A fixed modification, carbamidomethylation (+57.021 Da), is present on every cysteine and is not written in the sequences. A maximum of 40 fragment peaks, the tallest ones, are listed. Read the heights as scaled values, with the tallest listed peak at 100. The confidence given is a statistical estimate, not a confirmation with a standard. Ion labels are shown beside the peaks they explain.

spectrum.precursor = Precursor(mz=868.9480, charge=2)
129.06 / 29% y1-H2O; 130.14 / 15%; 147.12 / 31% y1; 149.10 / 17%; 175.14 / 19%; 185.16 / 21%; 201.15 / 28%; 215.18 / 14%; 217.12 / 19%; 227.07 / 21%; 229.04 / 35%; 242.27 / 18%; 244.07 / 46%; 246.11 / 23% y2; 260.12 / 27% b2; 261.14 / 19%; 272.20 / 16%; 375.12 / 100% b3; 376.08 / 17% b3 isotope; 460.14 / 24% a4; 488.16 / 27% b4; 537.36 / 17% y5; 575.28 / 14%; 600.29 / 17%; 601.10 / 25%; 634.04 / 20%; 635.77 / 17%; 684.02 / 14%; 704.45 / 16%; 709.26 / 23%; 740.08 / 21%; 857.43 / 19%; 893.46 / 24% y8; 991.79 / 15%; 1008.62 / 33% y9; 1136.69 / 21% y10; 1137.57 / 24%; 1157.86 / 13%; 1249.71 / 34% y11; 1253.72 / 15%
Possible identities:
* MQDILKDIQDGSFVK | 99%
Theoretical neutral mass: 1735.8815 Da | Mass error: -0.0 ppm | Explained intensity: 43% | Neutral mass: 1735.881 Da | Order taken from the database: M1-Q2, I8-D10, G11-F13

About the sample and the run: The material is from Mycolicibacterium smegmatis. Recorded for this sample: material: whole cells; medium: Middlebrook 7H9; time: mid-exponential phase (OD600 0.8); genotype: wild type. Enzyme: trypsin. Measured on Orbitrap Fusion. The fragment scans are low resolution (about ±0.5 m/z).